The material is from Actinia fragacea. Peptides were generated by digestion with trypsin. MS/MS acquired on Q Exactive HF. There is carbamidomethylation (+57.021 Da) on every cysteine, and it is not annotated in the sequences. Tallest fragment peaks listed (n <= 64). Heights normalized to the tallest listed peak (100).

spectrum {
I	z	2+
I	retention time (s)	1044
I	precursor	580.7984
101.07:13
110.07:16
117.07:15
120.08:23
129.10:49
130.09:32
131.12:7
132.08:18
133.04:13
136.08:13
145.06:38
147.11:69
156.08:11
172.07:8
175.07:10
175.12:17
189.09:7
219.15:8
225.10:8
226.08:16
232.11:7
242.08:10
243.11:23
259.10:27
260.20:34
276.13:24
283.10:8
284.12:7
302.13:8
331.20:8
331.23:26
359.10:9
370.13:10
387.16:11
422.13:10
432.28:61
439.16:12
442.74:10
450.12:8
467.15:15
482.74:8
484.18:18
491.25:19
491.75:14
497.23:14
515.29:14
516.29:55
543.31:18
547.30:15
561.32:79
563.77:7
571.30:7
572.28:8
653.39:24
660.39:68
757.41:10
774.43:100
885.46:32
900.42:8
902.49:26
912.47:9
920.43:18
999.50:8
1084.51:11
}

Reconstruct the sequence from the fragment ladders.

The 2+ precursor at m/z 580.7984 corresponds to a neutral mass of 1159.582 Da.

For the y series, read from the C-terminus and start from water plus a proton (19.018):
y1 147.11: +128.09 = K
y2 260.20: +113.09 = L/I
y3 331.23: +71.03 = A
y4 432.28: +101.05 = T
y5 561.32: +129.04 = E
y6 660.39: +99.07 = V
y7 774.43: +114.04 = N
y8 902.49: +128.06 = Q
Difference between MH+ and the last y ion: 258.10 = possibly E + E

With a proton (1.007) as the starting point, the b ladder from the N-terminus reads:
b2 145.06: +144.05 = a gap that fits G + S (order open)
b3 259.10: +114.04 = N
b4 387.16: +128.06 = Q

These steps get as far as (144.05 Da)NQNVETALK, leaving the gaps open. Read L as L or I.

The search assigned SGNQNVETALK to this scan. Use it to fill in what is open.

144.05 Da is SG, whose residues add up to 144.053.
The whole peptide comes to 1159.583 Da, against 1159.582 measured.

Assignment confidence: 99%
Peak assignments:
  774.43 y(7)
  561.32 y(5)
  147.11 y(1)
  660.39 y(6)
  432.28 y(4)
  129.10 y(1)-H2O
  145.06 b(2)
  260.20 y(2)
  885.46 y(8)-NH3
  130.09 y(1)-NH3
  259.10 b(3)
  331.23 y(3)
  902.49 y(8)
  243.11 int. NQ
  543.31 y(5)-H2O
  484.18 b(5)-NH3
  117.07 a(2)
  101.07 immonium Q
  387.16 b(4)
  370.13 b(4)-NH3
  757.41 y(7)-NH3
  242.08 b(3)-NH3
  442.74 y(8)-H2O^2
  999.50 y(9)-NH3
  172.07 int. GN
  302.13 int. ETA
  572.28 precursor-NH3^2
  284.12 int. ETA-H2O